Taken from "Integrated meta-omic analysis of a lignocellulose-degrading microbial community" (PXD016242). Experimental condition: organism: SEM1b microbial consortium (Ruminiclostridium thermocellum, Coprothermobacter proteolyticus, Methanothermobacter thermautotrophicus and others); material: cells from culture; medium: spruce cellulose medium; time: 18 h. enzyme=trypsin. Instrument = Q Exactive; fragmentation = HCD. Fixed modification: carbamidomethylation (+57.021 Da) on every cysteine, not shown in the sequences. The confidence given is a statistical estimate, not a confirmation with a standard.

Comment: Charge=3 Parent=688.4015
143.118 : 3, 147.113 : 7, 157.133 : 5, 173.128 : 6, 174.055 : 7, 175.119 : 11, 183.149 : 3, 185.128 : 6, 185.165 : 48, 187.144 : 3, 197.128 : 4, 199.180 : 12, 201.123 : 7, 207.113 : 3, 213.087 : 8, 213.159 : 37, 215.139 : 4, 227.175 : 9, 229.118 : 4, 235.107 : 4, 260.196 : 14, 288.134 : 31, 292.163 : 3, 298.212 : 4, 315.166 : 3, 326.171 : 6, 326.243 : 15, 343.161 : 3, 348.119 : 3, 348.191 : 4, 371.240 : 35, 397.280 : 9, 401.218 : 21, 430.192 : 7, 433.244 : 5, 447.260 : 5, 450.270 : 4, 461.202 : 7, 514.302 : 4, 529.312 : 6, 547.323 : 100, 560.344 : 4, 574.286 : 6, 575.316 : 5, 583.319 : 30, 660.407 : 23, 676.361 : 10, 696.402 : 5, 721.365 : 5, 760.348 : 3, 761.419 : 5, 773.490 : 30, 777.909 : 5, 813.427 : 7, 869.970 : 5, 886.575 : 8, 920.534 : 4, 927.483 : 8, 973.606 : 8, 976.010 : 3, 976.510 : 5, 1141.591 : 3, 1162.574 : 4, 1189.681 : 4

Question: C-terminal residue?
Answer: Lysine [K].

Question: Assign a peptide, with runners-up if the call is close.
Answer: VILAYSGGLDTSIIIPW[Trp->Kynurenin]LK (confidence 90%)

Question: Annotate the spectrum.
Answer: 147.113 y1, 157.133 int(LA-28), 173.128 int(SI-28), 185.128 int(LA), 185.165 a2, 199.180 int(IL-28), 201.123 int(SI), 207.113 int(AY-28), 213.159 b2, 227.175 int(IL), 229.118 int(LD), 235.107 int(AY), 260.196 y2, 288.134 int(PW[Trp->Kynurenin]), 298.212 int(ILA), 315.166 int(SGGL), 326.243 b3, 343.161 int(GGLD), 348.191 int(LAY), 397.280 b4, 401.218 int(IPW[Trp->Kynurenin]), 433.244 y3-17, 450.270 y3, 514.302 int(IIPW[Trp->Kynurenin]), 529.312 y9-17^2, 547.323 y4, 560.344 b5, 660.407 y5, 761.419 b8, 773.490 y6, 886.575 y7, 973.606 y8, 1189.681 y10

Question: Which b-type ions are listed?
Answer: b2, b3, b4, b5 and b8.